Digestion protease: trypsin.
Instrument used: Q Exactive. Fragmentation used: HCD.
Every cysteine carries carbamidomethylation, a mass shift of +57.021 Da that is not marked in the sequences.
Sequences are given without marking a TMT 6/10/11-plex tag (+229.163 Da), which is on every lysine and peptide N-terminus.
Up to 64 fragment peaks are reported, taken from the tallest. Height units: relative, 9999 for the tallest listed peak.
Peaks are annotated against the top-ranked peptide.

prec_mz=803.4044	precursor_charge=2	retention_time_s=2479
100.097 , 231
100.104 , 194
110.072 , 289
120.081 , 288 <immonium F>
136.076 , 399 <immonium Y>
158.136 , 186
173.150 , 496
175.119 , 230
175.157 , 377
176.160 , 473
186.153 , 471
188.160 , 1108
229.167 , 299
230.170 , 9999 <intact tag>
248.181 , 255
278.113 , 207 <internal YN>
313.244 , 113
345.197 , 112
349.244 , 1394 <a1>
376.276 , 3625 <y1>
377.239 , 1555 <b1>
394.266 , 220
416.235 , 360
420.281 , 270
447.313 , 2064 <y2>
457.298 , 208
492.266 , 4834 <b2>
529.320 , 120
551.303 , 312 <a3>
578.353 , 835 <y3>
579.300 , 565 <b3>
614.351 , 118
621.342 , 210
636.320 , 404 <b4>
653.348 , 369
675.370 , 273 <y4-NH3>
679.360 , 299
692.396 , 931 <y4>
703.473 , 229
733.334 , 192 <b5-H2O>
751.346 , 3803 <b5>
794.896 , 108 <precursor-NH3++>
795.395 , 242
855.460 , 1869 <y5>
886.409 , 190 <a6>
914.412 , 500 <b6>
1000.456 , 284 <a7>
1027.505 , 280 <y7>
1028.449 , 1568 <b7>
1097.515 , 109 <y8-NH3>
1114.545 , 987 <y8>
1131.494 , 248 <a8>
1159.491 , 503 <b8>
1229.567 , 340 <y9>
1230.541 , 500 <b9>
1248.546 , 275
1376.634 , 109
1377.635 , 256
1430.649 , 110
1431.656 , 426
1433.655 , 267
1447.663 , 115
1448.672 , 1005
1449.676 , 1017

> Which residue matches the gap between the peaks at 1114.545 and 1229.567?
Between the peaks lies a gap of 115.022, matching aspartate (D), for which the residue mass is 115.027.

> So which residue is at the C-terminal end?
Lysine, i.e. K.

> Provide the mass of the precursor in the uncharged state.
Mass (neutral) 1604.794 Da, computed as (m/z − 1.00728) × 2.

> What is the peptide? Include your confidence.
FDSGDYNMAK
Assignment confidence: very high, 99%
Close rivals: n/a

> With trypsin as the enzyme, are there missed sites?
There are none.

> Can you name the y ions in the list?
y1, y2, y3, y4, y5, y7, y8 and y9.

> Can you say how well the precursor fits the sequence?
Taking 803.4028 as the calculated m/z, the error equals +2.0 ppm.